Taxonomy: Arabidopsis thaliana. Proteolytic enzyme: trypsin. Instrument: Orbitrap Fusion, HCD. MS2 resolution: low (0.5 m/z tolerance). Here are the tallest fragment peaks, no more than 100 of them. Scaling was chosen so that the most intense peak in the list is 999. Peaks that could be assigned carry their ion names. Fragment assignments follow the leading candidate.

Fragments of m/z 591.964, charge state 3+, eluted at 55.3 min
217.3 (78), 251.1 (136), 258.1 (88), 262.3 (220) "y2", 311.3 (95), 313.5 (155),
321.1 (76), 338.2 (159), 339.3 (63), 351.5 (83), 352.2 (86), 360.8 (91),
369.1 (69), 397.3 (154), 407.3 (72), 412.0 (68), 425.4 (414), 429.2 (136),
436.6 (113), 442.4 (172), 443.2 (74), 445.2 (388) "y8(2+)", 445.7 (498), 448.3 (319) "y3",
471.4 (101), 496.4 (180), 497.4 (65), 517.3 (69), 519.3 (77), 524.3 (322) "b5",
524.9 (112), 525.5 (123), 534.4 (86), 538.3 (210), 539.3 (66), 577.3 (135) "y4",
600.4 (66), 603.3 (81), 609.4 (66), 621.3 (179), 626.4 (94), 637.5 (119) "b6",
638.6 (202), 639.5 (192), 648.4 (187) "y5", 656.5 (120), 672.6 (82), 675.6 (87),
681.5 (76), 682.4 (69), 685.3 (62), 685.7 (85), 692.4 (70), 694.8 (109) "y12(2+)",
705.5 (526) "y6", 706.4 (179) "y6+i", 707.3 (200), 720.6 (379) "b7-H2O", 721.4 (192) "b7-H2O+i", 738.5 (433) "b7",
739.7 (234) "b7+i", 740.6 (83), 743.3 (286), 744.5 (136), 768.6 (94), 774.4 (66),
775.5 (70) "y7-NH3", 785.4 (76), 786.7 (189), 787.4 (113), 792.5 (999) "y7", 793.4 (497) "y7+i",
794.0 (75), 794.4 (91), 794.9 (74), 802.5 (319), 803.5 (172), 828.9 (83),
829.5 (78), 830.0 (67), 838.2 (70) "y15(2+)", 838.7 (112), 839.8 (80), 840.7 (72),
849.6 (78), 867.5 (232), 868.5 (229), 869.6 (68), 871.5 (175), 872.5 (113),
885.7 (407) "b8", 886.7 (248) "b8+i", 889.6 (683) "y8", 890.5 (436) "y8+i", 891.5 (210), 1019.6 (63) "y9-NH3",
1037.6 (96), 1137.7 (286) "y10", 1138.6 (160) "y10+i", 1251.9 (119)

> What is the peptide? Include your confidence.
VSSLHITFPSGAEWDK - very strong, 99%

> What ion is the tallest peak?
The peak at m/z 792.5 belongs to y7, i.e. the last 7 residues (SGAEWDK), charge 1+.

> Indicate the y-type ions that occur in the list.
y2, y3, y4, y5, y6, y7, y8, y10, y12 and y15.

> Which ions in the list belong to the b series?
b5, b6, b7 and b8.